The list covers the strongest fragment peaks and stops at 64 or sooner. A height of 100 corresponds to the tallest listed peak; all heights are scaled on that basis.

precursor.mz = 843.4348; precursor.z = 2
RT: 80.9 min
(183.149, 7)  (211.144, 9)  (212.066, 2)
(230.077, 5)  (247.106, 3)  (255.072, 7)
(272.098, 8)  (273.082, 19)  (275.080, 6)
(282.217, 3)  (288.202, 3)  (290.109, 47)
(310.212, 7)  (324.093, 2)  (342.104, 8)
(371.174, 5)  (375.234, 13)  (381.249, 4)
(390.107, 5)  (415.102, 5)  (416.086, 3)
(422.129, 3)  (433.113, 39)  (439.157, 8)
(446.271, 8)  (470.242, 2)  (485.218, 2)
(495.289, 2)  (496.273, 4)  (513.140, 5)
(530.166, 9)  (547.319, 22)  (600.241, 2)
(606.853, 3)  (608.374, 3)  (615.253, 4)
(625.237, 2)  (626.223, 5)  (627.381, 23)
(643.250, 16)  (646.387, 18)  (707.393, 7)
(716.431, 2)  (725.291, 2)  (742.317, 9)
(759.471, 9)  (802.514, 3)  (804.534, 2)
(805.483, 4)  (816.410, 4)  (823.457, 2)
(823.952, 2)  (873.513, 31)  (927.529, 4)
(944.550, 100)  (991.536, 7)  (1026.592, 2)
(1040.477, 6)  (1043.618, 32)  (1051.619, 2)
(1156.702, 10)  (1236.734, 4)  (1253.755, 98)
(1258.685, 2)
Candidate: [Carbamyl]-DNC[Carbamidomethyl]PLVANLVTASLR (near certain)
Mods: carbamylation on the N-terminus and carbamidomethylation on C3
Molecular formula: C70H120N22O24S
Calculated monoisotopic mass: 1684.8567 Da
Matched intensity: 81%
Bond coverage: 12 of 14
Protein's organism: Homo sapiens
Identified fragments:
288.202 → y2
375.234 → y3
446.271 → y4
547.319 → y5
646.387 → y6
759.471 → y7
873.513 → y8
944.550 → y9
1043.618 → y10
1156.702 → y11
1253.755 → y12
627.381 → y12(2+)
707.393 → y13(2+)
273.082 → b2
433.113 → b3
530.166 → b4
643.250 → b5
742.317 → b6
1040.477 → b9
927.529 → y9-NH3
1026.592 → y10-NH3
1236.734 → y12-NH3
255.072 → b2-H2O
415.102 → b3-H2O
416.086 → b3-NH3
513.140 → b4-NH3
625.237 → b5-H2O
626.223 → b5-NH3
725.291 → b6-NH3
615.253 → a5
183.149 → int. PL-CO
211.144 → int. PL
275.080 → int. NC[Carbamidomethyl]
310.212 → int. PLV
371.174 → int. C[Carbamidomethyl]PL
381.249 → int. PLVA
470.242 → int. C[Carbamidomethyl]PLV
485.218 → int. NC[Carbamidomethyl]PL
495.289 → int. PLVAN
608.374 → int. PLVANL

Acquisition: The sample was obtained from Homo sapiens. Protease used: trypsin. Fragmentation was done with HCD.